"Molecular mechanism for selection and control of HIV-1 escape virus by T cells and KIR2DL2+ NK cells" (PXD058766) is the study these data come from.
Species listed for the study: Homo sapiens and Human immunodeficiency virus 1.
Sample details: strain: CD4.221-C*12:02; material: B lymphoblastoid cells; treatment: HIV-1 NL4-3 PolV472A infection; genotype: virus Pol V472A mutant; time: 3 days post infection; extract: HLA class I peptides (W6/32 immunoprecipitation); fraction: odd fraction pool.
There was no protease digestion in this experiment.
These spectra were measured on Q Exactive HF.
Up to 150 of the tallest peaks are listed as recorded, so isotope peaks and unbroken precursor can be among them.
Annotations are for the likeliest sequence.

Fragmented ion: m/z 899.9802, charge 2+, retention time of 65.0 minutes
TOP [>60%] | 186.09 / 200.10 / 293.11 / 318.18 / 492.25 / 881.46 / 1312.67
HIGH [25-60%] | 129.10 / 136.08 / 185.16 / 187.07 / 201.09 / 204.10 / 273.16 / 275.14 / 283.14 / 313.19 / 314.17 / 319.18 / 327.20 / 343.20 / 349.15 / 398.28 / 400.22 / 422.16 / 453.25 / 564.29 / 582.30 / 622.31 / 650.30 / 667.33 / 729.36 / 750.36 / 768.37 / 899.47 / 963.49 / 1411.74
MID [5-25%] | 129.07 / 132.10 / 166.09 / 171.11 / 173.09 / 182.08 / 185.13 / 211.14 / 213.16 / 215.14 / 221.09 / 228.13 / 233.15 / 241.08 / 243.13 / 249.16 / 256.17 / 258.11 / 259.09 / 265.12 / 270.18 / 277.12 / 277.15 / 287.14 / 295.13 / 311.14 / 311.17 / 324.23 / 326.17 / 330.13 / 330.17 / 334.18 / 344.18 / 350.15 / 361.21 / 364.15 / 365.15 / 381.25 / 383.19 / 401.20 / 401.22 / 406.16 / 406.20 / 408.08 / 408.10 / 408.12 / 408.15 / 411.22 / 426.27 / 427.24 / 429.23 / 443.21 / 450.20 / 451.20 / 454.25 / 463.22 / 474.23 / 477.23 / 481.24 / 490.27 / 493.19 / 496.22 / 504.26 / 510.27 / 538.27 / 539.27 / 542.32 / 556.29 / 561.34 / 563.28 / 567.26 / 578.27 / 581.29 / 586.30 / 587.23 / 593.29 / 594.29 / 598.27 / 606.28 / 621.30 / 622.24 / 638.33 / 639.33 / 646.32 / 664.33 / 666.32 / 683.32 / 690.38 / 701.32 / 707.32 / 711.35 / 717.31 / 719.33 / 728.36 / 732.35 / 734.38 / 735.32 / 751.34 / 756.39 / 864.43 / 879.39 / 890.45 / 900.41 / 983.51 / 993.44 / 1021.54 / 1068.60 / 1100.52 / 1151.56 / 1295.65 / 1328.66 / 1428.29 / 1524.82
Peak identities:
y2 +QG 204.10
y3 +A 275.14
b2 +VI 213.16
b4 +SE 429.23
b5 +L 542.32
b10 1068.60
b12 +ED 1312.67
b13 +V 1411.74
b14 +I 1524.82
y2-18 186.09
y2-17 187.07
y3-17 258.11
b4-18 411.22
b6-17 639.33
b12-17 1295.65
a2 185.16
Interpretation: VISELNGKNIEDVIAQG, high
Modified residues: none
Calculated monoisotopic mass: 1797.9472 Da
Error: -0.8 ppm
Bond coverage: 8 of 16
Taxon: Homo sapiens
Observed mass: 1797.946 Da